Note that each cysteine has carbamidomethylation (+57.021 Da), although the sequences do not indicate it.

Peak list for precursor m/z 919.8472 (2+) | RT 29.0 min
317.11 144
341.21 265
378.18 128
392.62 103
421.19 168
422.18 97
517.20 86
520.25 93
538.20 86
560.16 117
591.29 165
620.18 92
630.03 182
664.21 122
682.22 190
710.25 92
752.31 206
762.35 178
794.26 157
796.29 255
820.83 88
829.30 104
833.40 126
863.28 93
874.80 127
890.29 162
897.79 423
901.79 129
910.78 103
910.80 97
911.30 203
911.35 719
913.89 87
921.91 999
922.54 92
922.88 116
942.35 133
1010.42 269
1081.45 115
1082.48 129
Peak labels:
m/z 317.11: b3+
m/z 421.19: y3+
m/z 520.25: y4+
m/z 591.29: y5+
m/z 664.21: b6-H2O+
m/z 682.22: b6+
m/z 829.30: b7+
m/z 911.35: y7+
m/z 1010.42: y8+
Call: NSDYN(deam)SFVCCAVCNK
ID confidence: possible
Competing matches: N(deam)SDYNSFVCCAVCNK - unlikely
Measured neutral mass: 1837.680 Da

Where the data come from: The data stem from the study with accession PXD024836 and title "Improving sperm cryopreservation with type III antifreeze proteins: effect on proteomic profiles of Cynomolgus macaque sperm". The sample: organism: Macaca fascicularis; material: sperm. Digestion enzyme: trypsin. Instrument: timsTOF Pro.